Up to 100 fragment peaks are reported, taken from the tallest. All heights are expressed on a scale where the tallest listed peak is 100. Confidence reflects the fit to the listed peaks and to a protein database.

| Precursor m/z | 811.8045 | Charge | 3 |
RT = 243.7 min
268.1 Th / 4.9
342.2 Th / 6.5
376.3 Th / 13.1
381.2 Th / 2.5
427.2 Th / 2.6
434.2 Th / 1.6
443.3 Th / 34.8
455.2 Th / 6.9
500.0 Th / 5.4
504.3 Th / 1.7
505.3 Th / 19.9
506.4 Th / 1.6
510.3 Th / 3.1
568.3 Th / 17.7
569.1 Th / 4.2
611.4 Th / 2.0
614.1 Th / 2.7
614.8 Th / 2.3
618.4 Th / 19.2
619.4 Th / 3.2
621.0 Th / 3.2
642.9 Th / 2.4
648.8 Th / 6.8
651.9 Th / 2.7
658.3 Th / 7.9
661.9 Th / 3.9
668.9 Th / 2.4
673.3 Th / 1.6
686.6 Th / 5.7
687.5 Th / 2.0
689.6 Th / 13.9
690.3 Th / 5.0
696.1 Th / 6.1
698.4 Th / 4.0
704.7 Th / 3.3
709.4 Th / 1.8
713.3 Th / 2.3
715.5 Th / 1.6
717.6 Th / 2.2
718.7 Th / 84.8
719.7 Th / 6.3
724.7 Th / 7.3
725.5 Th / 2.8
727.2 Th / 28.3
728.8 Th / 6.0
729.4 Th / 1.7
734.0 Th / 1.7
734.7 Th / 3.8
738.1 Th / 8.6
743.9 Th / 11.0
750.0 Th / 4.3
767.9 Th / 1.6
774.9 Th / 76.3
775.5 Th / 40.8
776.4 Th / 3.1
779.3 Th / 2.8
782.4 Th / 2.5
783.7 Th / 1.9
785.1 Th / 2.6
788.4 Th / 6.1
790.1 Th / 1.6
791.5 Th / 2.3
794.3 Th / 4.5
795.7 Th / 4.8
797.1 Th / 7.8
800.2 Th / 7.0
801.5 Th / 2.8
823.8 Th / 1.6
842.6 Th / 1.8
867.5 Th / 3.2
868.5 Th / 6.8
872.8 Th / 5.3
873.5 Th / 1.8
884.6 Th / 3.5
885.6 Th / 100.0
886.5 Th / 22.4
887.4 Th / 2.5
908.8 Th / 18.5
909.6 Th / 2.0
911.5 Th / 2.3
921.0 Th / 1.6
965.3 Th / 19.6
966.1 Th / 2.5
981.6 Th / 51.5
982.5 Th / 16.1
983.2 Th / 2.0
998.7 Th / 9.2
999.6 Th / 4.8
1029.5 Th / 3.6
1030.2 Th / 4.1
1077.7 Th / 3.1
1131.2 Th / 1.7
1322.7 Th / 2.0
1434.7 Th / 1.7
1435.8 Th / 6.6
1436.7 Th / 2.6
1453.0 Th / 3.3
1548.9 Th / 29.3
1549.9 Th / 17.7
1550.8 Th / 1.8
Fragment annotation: y1+ +K[TMT6plex] at 376.3 | y2+ +E at 505.3 | y3+ +I at 618.4 | y4+ +A at 689.6 | y6+ +PV at 885.6 | y6++ at 443.3 | y7+ +I at 998.7 | y9++ +DI at 614.1 | y11++ +PE at 727.2 | b6+ at 868.5 | b7+ +I at 981.6 | b10+ +PED at 1322.7 | b10++ at 661.9 | b11++ +I at 718.7 | b12++ +I at 774.9 | b15++ +PVA at 908.8 | b16++ +I at 965.3 | y6-H2O+ at 867.5 | b12+ or y12-NH3+ at 1548.9 | y2+ M+1 at 506.4 | y3+ M+1 at 619.4 | y6+ M+1 at 886.5 | b7+ M+1 at 982.5 | y7+ M+1 at 999.6
Ranking: {"[TMT6plex]-FASIYGIPEDIIPVAIEK[TMT6plex]": "50%", "[TMT6plex]-FASLYGIPEDIIPVAIEK[TMT6plex]": "50%"}
I/L variants: identical fragment masses.
Observed mass: 2432.392 Da

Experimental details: The specimen is from Rattus norvegicus. Sample details: strain: Han Wistar (RjHan:WI); time: 12 weeks on diet; diet: CDAA and CSAA animals mixed in one TMT plex. Protein digestion was performed with trypsin. The instrument was Orbitrap Fusion Lumos, and the fragmentation method was CID. MS2 resolution: low (0.5 m/z tolerance).